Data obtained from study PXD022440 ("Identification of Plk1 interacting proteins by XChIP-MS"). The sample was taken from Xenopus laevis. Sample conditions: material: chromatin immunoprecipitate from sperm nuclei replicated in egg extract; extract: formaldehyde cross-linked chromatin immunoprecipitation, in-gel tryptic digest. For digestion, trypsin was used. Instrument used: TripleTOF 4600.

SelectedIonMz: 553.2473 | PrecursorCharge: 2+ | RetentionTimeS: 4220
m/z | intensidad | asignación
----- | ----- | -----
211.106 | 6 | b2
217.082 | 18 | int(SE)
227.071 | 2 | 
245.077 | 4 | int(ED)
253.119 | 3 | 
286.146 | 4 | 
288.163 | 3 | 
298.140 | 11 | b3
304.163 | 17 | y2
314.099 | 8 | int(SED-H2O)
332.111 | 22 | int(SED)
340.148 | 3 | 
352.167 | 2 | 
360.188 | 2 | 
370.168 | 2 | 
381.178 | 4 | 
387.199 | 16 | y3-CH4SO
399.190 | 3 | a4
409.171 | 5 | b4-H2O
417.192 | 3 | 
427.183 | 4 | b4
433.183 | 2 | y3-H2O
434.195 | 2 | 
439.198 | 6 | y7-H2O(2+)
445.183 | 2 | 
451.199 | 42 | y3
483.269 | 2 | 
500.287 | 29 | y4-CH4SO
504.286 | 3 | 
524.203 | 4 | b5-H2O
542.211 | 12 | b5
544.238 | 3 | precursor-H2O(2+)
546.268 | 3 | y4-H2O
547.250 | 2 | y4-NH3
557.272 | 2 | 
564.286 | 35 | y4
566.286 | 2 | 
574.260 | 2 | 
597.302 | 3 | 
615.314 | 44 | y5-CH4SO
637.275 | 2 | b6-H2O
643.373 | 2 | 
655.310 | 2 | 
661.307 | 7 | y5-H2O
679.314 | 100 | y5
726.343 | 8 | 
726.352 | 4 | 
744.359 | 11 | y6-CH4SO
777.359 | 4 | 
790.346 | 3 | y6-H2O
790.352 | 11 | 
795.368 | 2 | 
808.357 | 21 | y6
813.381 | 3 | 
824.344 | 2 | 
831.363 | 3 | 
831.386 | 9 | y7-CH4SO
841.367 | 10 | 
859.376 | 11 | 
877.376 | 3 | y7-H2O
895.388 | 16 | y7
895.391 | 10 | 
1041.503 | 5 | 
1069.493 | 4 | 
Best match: [-17.0265]-QVSEDLM[+15.9949]ER
P(correct): 0.99
Elemental formula: C44H72N12O19S
Calculated mass: 1104.4757 Da
Precursor error: +3.9 ppm
Observed mass: 1104.480 Da
Residues whose order the peaks leave open: Q1-V2, E8-R9